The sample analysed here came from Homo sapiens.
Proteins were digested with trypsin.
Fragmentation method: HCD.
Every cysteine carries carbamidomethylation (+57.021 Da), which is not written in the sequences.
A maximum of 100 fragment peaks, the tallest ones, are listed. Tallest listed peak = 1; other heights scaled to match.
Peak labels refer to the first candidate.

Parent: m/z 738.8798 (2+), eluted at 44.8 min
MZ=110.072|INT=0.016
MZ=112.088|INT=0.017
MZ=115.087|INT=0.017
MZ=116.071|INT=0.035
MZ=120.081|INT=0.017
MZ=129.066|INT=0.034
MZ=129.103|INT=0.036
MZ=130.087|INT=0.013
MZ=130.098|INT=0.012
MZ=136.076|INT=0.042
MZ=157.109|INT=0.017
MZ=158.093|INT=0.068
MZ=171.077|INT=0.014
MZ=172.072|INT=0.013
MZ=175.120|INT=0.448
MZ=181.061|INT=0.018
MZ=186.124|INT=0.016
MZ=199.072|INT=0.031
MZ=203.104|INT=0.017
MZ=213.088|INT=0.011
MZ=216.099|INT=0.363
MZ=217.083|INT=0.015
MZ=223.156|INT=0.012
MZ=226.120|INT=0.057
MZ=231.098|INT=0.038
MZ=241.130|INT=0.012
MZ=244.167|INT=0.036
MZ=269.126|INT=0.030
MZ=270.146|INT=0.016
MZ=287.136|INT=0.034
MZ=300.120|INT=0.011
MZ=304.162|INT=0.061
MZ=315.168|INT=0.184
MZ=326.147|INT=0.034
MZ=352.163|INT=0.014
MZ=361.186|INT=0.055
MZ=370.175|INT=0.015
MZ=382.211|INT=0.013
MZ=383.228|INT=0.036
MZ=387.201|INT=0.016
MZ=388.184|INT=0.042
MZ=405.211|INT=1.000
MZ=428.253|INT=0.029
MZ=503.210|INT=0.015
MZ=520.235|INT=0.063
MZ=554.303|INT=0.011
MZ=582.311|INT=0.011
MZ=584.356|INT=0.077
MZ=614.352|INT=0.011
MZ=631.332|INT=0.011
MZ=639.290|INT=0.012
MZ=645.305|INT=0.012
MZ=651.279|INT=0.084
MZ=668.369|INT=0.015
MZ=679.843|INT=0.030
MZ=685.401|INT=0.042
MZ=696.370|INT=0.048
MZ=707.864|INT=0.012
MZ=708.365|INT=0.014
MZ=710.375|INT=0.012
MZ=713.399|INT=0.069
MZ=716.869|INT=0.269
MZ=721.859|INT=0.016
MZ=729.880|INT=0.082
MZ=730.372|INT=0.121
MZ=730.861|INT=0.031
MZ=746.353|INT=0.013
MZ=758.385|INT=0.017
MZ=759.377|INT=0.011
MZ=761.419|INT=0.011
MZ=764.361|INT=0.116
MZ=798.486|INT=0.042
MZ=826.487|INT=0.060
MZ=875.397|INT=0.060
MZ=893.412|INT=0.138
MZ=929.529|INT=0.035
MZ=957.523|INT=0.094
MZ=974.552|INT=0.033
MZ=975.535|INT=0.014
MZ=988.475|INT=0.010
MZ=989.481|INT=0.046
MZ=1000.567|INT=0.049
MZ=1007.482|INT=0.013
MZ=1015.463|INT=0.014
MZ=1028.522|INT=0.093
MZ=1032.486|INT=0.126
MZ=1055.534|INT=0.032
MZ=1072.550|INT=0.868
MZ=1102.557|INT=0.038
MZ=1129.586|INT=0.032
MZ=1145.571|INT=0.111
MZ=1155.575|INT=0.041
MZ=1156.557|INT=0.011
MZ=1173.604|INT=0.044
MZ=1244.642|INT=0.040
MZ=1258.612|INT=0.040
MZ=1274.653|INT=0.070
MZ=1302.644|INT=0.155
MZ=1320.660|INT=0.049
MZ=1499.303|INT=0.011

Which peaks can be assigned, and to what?
112.09: immonium R-NH3, 157.11: y1-H2O, 158.09: y1-NH3, 175.12: y1, 199.07: b2-NH3, 203.10: internal TE-CO, 213.09: internal TE-H2O, 216.10: b2, 217.08: internal DT, 231.10: internal TE, 287.14: y2-NH3, 304.16: y2, 315.17: b3, 387.20: y3-H2O, 388.18: y3-NH3, 405.21: y3, 428.25: b4, 503.21: y4-NH3, 520.24: y4, 584.36: b5, 631.33: y10++, 651.28: y5, 679.84: y11-NH3++, 685.40: a6, 696.37: b6-NH3, 713.40: b6, 729.88: p-H2O++, 730.37: p-NH3++, 746.35: y6-H2O, 764.36: y6, 798.49: a7, 826.49: b7, 875.40: y7-H2O, 893.41: y7, 929.53: a8, 957.52: b8, 1032.49: y8-NH3, 1055.53: b9-NH3, 1072.55: b9, 1145.57: y9-NH3, 1155.58: b10-H2O, 1173.60: b10, 1244.64: y10-NH3, 1274.65: a11, 1302.64: b11

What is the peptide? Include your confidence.
TNVIREIMDTER
Match confidence: almost certain

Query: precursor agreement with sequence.
Calculation gives m/z 738.8774, hence an error of +3.3 ppm.

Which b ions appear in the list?
b2, b3, b4, b5, b6, b7, b8, b9, b10 and b11.

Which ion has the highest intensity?
The m/z 405.211 peak is y3, meaning the last 3 residues (TER), charge 1+.

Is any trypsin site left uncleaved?
Missed cleavages: 1; C-terminal to R5.